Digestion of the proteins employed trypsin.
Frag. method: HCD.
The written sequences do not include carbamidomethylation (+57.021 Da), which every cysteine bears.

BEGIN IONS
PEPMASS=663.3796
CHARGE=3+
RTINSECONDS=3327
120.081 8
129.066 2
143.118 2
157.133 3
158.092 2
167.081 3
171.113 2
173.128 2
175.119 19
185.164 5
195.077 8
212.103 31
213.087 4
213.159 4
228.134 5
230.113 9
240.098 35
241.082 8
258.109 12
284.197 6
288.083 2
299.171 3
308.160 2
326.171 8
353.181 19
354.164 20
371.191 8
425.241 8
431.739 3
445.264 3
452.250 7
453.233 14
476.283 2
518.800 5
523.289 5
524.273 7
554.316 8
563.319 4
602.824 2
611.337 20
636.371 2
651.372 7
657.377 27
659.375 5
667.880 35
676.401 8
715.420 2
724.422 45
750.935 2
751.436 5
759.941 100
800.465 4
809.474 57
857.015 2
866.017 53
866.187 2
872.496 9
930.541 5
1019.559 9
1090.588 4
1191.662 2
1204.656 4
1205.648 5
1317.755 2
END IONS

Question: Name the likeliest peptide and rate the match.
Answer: QEIVALLNAFGRLSTSIR (secure)

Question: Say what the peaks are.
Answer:
mz,ion
120.081,immonium F
143.118,int VA-CO
158.092,y1-NH3
171.113,int VA
175.119,y1
185.164,int IV-CO
213.159,int IV
228.134,int LN
230.113,a2
240.098,b2-H2O
241.082,b2-NH3
258.109,b2
284.197,int IVA
299.171,int LNA
353.181,b3-H2O
354.164,b3-NH3
371.191,b3
445.264,y8^2
452.250,b4-H2O
453.233,b4-NH3
476.283,y4
518.800,y9^2
523.289,b5-H2O
524.273,b5-NH3
554.316,y10^2
563.319,y5
602.824,y11-NH3^2
611.337,y11^2
636.371,b6-H2O
657.377,parent-H2O^3
659.375,y6-NH3
667.880,y12^2
676.401,y6
715.420,y13-H2O^2
724.422,y13^2
750.935,y14-H2O^2
759.941,y14^2
800.465,y15-H2O^2
809.474,y15^2
857.015,y16-H2O^2
866.017,y16^2
872.496,y8-NH3
930.541,y17^2
1019.559,y9-NH3

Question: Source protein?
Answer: ERO1-like protein beta (ERO1B, Q86YB8), residues 437 to 454.

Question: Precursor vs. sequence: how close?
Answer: The calculated m/z comes out at 663.3811, for an error of -2.3 ppm.

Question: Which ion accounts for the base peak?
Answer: The ion y14^2 gives the peak at m/z 759.941; it corresponds to the last 14 residues (ALLNAFGRLSTSIR), charge 2+.